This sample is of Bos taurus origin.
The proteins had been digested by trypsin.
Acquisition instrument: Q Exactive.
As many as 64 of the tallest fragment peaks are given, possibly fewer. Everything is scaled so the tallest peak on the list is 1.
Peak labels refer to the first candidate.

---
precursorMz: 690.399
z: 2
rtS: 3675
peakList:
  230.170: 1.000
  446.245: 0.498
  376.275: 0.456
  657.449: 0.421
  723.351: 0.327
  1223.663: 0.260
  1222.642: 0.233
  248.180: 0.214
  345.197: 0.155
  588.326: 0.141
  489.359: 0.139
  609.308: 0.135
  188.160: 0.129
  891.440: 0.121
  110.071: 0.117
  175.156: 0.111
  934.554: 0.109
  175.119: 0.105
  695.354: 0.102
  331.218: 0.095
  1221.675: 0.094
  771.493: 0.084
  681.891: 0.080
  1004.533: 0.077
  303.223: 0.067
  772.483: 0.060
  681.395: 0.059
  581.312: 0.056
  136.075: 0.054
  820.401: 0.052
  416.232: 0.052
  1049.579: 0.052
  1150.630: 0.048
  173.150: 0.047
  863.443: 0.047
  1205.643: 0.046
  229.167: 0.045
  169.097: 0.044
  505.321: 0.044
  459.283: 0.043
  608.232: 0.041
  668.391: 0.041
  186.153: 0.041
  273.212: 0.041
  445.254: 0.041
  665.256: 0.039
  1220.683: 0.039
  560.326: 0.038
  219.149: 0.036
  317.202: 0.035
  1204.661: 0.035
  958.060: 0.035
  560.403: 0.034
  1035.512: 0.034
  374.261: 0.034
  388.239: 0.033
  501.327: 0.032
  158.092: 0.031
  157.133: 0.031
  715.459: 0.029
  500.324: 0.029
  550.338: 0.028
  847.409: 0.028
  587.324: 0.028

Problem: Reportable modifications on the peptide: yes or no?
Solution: Yes, this peptide carries a TMT 6/10/11-plex tag on the N-terminus and a TMT 6/10/11-plex tag on K8.

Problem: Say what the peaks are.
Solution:
230.170	tag ion
446.245	b2
376.275	y1
657.449	y4
723.351	b4
489.359	y2
609.308	b3
891.440	b6
934.554	y6
695.354	a4
331.218	b1
771.493	y5
681.891	prec-NH3 2+
1004.533	b7
303.223	a1
681.395	prec-H2O 2+
581.312	a3
136.075	immonium Y
820.401	b5
1049.579	y7
863.443	a6
169.097	internal PA

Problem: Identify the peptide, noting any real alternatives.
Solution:
1. (tmt)-TDYNPALK(tmt): 0.99

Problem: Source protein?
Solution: Ig heavy chain variable region (A0A6B9SE85), residues 57 to 64 (not unique: other genes encoding it, 2).

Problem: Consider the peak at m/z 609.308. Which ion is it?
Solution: m/z 609.308 represents b3, namely the first 3 residues (TDY), charge 1+.

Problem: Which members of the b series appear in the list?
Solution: b1, b2, b3, b4, b5, b6 and b7.

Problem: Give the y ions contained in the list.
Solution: y1, y2, y4, y5, y6 and y7.